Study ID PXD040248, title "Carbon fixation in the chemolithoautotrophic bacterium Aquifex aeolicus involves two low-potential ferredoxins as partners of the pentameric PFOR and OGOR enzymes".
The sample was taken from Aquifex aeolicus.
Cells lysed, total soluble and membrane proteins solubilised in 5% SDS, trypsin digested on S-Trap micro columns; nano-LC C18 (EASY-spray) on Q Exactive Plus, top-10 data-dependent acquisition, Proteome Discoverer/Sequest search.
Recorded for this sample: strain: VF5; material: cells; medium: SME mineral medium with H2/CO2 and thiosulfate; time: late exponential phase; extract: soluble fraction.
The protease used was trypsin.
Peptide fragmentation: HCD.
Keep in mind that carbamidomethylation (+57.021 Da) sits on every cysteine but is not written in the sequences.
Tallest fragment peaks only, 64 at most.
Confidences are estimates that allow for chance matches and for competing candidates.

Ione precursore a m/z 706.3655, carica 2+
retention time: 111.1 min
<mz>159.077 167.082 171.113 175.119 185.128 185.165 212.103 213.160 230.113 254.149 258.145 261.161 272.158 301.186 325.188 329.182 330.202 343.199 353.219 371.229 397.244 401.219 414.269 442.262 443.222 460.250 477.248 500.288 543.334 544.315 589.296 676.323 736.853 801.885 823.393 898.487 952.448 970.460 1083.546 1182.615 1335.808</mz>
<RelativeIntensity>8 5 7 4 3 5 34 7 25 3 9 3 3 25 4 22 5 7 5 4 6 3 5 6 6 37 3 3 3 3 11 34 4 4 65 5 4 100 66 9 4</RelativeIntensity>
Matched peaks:
159.077	b2+
171.113	internal-AV
175.119	y1+
185.165	internal-VL-CO
212.103	b3-H2O+
213.160	internal-VL
230.113	b3+
258.145	internal-SAV
261.161	internal-LF
301.186	a4+
329.182	b4+
371.229	internal-SAVL
414.269	a5+
442.262	b5+
443.222	y4-NH3+
460.250	y4+
589.296	y5+
676.323	y6+
823.393	y7+
952.448	y8-H2O+
970.460	y8+
1083.546	y9+
1182.615	y10+
What it could be:
* ASAVLFFSEPSTR	99%
PTMs: none
Calculated mass: 1410.7143 Da
Precursor error: +1.5 ppm
Backbone bonds with an ion: 9 of 12
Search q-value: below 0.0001
Source protein: Aspartate carbamoyltransferase catalytic subunit (pyrB, O66726)
Observed mass: 1410.716 Da